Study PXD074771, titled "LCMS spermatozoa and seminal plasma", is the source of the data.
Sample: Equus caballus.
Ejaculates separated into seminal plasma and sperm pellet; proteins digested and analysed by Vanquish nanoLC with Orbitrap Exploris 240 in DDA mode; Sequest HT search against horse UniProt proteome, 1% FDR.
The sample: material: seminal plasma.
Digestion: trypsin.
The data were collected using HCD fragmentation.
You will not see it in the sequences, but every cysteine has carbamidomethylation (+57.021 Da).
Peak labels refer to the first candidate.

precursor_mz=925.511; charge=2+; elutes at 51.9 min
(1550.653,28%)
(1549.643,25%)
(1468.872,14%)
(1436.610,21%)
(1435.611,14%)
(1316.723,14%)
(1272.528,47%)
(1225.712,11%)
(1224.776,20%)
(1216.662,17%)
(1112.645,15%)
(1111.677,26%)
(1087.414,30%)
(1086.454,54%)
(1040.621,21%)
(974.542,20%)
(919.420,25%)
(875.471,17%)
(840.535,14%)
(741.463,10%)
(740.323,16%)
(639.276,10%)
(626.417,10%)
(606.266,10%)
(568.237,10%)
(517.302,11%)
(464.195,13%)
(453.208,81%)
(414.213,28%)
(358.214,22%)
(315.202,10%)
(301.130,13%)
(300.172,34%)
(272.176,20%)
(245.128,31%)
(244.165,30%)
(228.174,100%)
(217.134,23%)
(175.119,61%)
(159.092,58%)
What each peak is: 244.17 y2 | 626.42 y6 | 741.46 y7 | 840.54 y8 | 1040.62 y10 | 1111.68 y11 | 1224.78 y12 | 1468.87 y14
Possible sequences:
- MSYPFLATVVDGVLLPK	highly likely
Modified residues: none
Molecular formula: C88H140N18O23S
Bond coverage: 8 of 16
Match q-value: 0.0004
Source protein: Carboxylic ester hydrolase (LOC100050685, A0A9L0SFT5)
Position in protein: 301-317
Protein's organism: Equus caballus
Neutral mass: 1849.007 Da